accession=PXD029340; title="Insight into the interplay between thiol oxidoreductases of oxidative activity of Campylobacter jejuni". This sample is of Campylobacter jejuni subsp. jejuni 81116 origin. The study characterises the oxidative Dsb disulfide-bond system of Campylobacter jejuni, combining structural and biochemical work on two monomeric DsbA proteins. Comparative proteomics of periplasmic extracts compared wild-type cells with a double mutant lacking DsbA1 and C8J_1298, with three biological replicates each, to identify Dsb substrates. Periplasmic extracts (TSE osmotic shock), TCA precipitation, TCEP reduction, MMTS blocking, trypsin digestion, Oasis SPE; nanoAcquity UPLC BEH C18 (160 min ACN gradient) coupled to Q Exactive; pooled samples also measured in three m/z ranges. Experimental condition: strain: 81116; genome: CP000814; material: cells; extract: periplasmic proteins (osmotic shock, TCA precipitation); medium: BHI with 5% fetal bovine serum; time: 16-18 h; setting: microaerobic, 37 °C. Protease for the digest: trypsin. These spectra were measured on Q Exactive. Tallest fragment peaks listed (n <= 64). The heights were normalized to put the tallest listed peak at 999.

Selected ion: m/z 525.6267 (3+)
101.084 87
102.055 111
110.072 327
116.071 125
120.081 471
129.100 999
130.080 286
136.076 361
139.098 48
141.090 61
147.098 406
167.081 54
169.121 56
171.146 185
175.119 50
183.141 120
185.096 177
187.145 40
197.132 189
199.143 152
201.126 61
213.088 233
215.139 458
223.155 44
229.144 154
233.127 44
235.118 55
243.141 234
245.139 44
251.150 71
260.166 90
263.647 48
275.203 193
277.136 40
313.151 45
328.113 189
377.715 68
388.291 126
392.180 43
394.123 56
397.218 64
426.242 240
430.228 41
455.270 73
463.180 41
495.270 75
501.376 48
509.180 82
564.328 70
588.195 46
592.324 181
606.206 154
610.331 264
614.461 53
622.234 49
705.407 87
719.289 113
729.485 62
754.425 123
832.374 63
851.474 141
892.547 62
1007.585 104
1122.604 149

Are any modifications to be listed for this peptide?
Modifications to report: none.

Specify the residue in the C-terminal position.
Lysine (K).

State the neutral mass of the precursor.
Mass (neutral) 1573.858 Da, computed as (m/z − 1.00728) × 3.

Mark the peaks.
215.139 is a2, 136.076 is imm Y, 610.331 is y10++, 328.113 is internal PDD, 606.206 is internal PDDYD, 1122.604 is y9, 388.291 is y3, 719.289 is internal PDDYDL, 102.055 is a1, 1007.585 is y8, 729.485 is y6, 892.547 is y7, 394.123 is internal DDY, 614.461 is y5, 501.376 is y4, 392.180 is internal YDL

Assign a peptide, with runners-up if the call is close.
#1 ELIPDDYDLIIKK (prob. 0.99)

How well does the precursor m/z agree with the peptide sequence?
The error is -1.3 ppm, given a calculated m/z of 525.6274.